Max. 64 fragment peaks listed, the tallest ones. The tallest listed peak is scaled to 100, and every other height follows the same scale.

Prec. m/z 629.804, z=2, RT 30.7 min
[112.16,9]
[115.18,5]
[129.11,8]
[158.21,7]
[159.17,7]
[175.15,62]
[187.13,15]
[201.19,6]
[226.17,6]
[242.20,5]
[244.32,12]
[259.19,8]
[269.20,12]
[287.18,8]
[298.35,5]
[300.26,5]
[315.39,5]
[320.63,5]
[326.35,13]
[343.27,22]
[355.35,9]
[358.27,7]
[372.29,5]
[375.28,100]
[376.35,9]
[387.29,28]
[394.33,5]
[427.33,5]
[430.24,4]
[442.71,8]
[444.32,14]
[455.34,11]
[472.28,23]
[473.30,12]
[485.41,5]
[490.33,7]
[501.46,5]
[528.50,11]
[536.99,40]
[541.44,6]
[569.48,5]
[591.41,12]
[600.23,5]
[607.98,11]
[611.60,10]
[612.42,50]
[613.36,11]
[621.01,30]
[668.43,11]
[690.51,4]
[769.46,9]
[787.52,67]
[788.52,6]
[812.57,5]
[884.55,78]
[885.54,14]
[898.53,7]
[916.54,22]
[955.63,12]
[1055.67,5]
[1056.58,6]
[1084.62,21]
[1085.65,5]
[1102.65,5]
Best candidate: GEREPVTDAER
Probability correct: 99%
Modified residues: none | Formula: C50H83N17O21 | Share of listed intensity explained: 70% | Bonds covered: 9 of 10 | Residues whose order the peaks leave open: G1-E2
Peaks accounted for:
[112.16,9] [none]
[115.18,5] [none]
[129.11,8] [none]
[158.21,7] [y1-NH3]
[159.17,7] [a2]
[175.15,62] [y1]
[187.13,15] [b2]
[201.19,6] [none]
[226.17,6] [none]
[242.20,5] [none]
[244.32,12] [none]
[259.19,8] [none]
[269.20,12] [none]
[287.18,8] [y2-NH3 or y5-H2O++]
[298.35,5] [none]
[300.26,5] [none]
[315.39,5] [a3]
[320.63,5] [none]
[326.35,13] [none]
[343.27,22] [b3]
[355.35,9] [none]
[358.27,7] [y3-NH3]
[372.29,5] [none]
[375.28,100] [y3]
[376.35,9] [y3 isotope]
[387.29,28] [none]
[394.33,5] [y7++]
[427.33,5] [none]
[430.24,4] [none]
[442.71,8] [none]
[444.32,14] [a4]
[455.34,11] [b4-NH3]
[472.28,23] [b4]
[473.30,12] [none]
[485.41,5] [none]
[490.33,7] [y4]
[501.46,5] [none]
[528.50,11] [none]
[536.99,40] [y9++]
[541.44,6] [a5]
[569.48,5] [b5]
[591.41,12] [y5]
[600.23,5] [none]
[607.98,11] [none]
[611.60,10] [none]
[612.42,50] [none]
[613.36,11] [none]
[621.01,30] [prec-H2O++]
[668.43,11] [b6]
[690.51,4] [y6]
[769.46,9] [b7]
[787.52,67] [y7]
[788.52,6] [y7 isotope]
[812.57,5] [none]
[884.55,78] [b8]
[885.54,14] [b8 isotope]
[898.53,7] [y8-H2O]
[916.54,22] [y8]
[955.63,12] [b9]
[1055.67,5] [y9-NH3]
[1056.58,6] [a10]
[1084.62,21] [b10]
[1085.65,5] [b10 isotope]
[1102.65,5] [none]

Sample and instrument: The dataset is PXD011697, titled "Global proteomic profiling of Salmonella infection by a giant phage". Material from Salmonella phage SPN3US was analysed. Experimental condition: material: cells; medium: M9CA medium with glucose. The proteins underwent trypsin digestion. Measurements were performed with Orbitrap Fusion Lumos as the instrument. Fragment tolerance: 0.5 m/z.